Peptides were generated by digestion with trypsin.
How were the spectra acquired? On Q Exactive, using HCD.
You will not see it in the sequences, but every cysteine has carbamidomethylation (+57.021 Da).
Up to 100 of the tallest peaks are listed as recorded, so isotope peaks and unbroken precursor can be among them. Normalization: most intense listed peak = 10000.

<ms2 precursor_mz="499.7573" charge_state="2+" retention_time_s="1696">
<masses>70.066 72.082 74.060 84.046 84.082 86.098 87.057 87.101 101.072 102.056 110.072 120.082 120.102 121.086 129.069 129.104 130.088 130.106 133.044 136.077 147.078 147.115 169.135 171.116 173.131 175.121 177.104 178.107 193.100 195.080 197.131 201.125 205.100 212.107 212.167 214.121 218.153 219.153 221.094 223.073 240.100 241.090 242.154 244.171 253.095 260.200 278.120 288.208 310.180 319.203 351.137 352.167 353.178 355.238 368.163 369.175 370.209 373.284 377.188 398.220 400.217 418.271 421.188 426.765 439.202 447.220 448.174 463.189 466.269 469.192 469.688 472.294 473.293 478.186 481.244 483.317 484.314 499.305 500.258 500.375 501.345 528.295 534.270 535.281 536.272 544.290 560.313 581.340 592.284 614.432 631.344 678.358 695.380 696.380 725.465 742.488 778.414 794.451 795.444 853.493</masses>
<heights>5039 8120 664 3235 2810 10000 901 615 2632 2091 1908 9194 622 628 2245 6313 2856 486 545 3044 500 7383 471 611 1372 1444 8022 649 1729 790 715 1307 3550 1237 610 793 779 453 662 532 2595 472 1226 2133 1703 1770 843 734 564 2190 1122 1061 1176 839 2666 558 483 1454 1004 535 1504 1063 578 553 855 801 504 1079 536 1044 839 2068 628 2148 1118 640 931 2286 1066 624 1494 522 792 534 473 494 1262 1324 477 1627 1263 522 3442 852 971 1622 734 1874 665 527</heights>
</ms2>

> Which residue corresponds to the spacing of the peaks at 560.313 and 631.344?
Gap: 71.031 | Match: alanine (A) | Residue mass: 71.037

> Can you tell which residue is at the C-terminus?
Lysine (K).

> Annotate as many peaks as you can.
147.115: y1 +K, 447.220: y4 +GNE, 560.313: y5 +L, 631.344: y6 +A, 778.414: y7 +F, 221.094: b2 +GY, 368.163: b3 +F, 439.202: b4 +A, 129.104: y1-H2O, 130.088: y1-NH3, 421.188: b4-H2O, 534.270: b5-H2O, 193.100: a2, 84.046: imm. E-H2O, 84.082: imm. K-NH3, 86.098: imm. L/I, 87.057: imm. N, 102.056: imm. E, 120.082: imm. F, 136.077: imm. Y, 87.101: imm. L/I isotope, 121.086: imm. F isotope, 130.106: y1-H2O isotope

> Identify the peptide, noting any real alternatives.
{"GYFALGNEK": 0.98}

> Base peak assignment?
m/z 86.098 is imm. L/I: the immonium ion of leucine or isoleucine.

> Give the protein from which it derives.
U3 small nucleolar RNA-associated protein 18 homolog (UTP18, Q9Y5J1), residues 534 to 542.